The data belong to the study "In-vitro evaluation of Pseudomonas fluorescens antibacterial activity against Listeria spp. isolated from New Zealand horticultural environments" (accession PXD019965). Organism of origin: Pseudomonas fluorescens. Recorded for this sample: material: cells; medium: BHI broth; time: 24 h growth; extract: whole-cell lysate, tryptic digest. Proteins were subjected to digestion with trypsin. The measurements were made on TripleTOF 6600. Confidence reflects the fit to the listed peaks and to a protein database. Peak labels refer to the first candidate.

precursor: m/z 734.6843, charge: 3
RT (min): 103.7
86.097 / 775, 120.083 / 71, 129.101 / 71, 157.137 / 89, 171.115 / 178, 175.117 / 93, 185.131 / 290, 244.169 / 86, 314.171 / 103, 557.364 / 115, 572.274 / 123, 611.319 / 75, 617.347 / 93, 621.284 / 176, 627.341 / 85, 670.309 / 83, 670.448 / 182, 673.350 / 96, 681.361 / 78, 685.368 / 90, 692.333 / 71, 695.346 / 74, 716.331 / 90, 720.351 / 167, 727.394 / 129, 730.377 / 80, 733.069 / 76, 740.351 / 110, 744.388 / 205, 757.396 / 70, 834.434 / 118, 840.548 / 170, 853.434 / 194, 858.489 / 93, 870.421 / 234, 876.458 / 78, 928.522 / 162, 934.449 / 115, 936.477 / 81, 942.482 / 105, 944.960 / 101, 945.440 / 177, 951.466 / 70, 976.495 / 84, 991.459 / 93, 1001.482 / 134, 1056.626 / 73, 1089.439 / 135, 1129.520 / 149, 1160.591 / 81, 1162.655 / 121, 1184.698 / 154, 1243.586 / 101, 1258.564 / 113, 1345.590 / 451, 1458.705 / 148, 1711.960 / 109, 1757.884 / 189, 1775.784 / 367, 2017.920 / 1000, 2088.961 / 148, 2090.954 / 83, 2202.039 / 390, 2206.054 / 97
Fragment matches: y1 175.117; y5 627.341; y7 870.421; y8 1001.482; y9 1129.520; y10 1258.564; y11 1345.590; y12 1458.705; y15 1775.784; y17 2017.920; y18 2088.961; b2 185.131; b3 314.171; y10-17^2+ 621.284; precursor 2202.039; Imm-L/I 86.097
Peptide: IAEIDAMLSEQMNEIMHAR, probability 99%
Modified residues: none | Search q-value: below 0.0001 | Observed mass: 2201.031 Da | Residues whose order the peaks leave open: D5-M7, N13-E14, I15-A18